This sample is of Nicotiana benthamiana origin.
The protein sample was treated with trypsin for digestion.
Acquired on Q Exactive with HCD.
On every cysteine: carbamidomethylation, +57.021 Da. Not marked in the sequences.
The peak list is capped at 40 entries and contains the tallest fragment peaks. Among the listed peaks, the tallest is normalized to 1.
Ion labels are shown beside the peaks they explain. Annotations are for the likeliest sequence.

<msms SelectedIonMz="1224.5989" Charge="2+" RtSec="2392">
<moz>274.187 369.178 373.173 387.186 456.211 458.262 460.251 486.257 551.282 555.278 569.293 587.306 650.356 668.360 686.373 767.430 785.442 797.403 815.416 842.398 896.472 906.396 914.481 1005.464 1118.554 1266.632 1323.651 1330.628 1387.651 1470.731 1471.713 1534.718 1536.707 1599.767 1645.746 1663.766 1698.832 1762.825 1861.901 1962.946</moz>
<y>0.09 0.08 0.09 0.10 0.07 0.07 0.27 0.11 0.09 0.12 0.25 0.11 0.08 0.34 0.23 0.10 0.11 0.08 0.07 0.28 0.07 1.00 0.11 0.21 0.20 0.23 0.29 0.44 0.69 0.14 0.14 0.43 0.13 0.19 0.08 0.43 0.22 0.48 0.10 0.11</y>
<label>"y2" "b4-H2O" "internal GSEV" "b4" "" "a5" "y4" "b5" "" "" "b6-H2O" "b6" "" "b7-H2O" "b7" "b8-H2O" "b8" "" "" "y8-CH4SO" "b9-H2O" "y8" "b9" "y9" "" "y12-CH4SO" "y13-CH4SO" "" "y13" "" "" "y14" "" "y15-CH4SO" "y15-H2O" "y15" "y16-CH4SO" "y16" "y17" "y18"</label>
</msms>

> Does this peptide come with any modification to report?
Yes, it carries oxidation on M18.

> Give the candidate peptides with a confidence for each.
LGSEVTVVEFGPDIVPSM(ox)DGEVR
Certainty: 0.99
Next best: n/a

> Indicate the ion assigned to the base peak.
At m/z 906.396 the ion is y8, which denotes the last 8 residues (PSMDGEVR), charge 1+.

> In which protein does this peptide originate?
Dihydrolipoyl dehydrogenase (LOC104240233, A0A1U7XQY7, Nicotiana sylvestris), residues 233 to 255.

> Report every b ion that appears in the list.
b4, b5, b6, b7, b8 and b9.

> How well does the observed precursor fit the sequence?
Against the calculated m/z of 1224.6018, the error is -2.4 ppm.